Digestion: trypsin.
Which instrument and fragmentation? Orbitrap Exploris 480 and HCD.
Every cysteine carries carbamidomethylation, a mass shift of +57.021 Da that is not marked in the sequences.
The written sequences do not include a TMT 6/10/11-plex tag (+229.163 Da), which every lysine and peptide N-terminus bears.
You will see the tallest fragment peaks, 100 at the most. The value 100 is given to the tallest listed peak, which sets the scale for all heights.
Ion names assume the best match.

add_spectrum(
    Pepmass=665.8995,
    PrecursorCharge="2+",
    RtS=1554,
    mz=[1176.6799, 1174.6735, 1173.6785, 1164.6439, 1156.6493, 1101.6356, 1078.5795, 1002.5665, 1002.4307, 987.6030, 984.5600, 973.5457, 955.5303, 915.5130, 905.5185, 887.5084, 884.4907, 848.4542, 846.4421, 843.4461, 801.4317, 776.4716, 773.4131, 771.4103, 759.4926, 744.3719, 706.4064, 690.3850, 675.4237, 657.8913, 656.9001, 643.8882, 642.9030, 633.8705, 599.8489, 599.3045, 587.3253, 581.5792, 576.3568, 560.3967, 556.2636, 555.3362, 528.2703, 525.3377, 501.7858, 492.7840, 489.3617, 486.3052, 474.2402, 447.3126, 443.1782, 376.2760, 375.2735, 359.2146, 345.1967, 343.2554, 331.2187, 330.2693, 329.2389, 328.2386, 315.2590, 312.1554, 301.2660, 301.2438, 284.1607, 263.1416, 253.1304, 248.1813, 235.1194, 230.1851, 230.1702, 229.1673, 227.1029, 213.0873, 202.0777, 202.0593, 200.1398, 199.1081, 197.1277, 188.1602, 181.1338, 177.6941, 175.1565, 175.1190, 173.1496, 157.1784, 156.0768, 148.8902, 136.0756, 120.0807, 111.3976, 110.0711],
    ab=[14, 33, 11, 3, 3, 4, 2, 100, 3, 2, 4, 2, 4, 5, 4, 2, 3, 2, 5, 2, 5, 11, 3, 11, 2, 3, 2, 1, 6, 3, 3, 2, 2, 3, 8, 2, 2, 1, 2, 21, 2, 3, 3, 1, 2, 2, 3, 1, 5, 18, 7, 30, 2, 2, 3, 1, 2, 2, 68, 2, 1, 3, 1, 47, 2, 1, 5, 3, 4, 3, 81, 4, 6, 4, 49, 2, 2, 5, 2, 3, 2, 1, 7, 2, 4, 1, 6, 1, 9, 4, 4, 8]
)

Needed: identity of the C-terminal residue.
Lysine [K].

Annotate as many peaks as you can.
199.11 (internal PE-28), 227.10 (internal PE), 230.17 (tag ion), 301.24 (a_1), 329.24 (b_1), 376.28 (y_1), 443.18 (internal PETD), 447.31 (y_2), 492.78 (y_7-18(2+)), 501.79 (y_7(2+)), 555.34 (b_3), 556.26 (internal PETDI), 560.40 (y_3), 656.90 (p-18(2+)), 675.42 (y_4), 771.41 (b_5), 776.47 (y_5), 884.49 (b_6), 887.51 (y_6-18), 905.52 (y_6), 955.53 (b_7), 984.56 (y_7-18), 1002.57 (y_7)

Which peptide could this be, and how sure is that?
VPETDIAK
Probability: 99%
Other contenders: none in contention

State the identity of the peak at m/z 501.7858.
m/z 501.7858 is identified as y_7(2+), representing the last 7 residues (PETDIAK), charge 2+.